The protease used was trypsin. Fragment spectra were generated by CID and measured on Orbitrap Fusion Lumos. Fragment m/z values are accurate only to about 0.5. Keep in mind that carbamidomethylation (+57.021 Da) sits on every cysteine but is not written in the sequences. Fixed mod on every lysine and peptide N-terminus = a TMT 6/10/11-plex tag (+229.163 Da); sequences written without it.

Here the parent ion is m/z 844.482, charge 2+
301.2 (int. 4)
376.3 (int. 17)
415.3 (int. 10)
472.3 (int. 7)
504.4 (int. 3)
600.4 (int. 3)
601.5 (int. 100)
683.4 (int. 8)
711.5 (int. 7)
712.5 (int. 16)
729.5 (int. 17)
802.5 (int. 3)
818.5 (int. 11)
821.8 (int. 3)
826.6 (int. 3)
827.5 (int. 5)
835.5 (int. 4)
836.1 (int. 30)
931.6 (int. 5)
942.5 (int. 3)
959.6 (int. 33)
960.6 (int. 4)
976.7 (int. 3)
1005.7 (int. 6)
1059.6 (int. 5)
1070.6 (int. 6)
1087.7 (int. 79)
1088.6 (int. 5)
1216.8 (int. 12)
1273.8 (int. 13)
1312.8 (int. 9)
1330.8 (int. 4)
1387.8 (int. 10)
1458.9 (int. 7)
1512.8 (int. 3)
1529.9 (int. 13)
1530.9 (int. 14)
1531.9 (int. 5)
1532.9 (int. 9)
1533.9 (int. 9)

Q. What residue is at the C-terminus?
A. K, lysine.

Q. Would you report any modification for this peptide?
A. No reportable modification.

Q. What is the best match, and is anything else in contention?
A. ANGPNYIQPQK
Assignment confidence: 0.99
Other possibilities: none close

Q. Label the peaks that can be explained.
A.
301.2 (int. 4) b1
376.3 (int. 17) y1
415.3 (int. 10) b2
472.3 (int. 7) b3
504.4 (int. 3) y2
600.4 (int. 3) ?
601.5 (int. 100) y3
683.4 (int. 8) b5
711.5 (int. 7) y4-H2O
712.5 (int. 16) y4-NH3
729.5 (int. 17) y4
802.5 (int. 3) ?
818.5 (int. 11) a6
821.8 (int. 3) ?
826.6 (int. 3) ?
827.5 (int. 5) ?
835.5 (int. 4) precursor-H2O++
836.1 (int. 30) ?
931.6 (int. 5) a7
942.5 (int. 3) b7-NH3
959.6 (int. 33) b7
960.6 (int. 4) b7 isotope
976.7 (int. 3) ?
1005.7 (int. 6) y6
1059.6 (int. 5) a8
1070.6 (int. 6) b8-NH3
1087.7 (int. 79) b8
1088.6 (int. 5) b8 isotope
1216.8 (int. 12) y8
1273.8 (int. 13) y9
1312.8 (int. 9) b10
1330.8 (int. 4) ?
1387.8 (int. 10) y10
1458.9 (int. 7) ?
1512.8 (int. 3) ?
1529.9 (int. 13) ?
1530.9 (int. 14) ?
1531.9 (int. 5) ?
1532.9 (int. 9) ?
1533.9 (int. 9) ?

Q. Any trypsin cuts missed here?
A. No, none.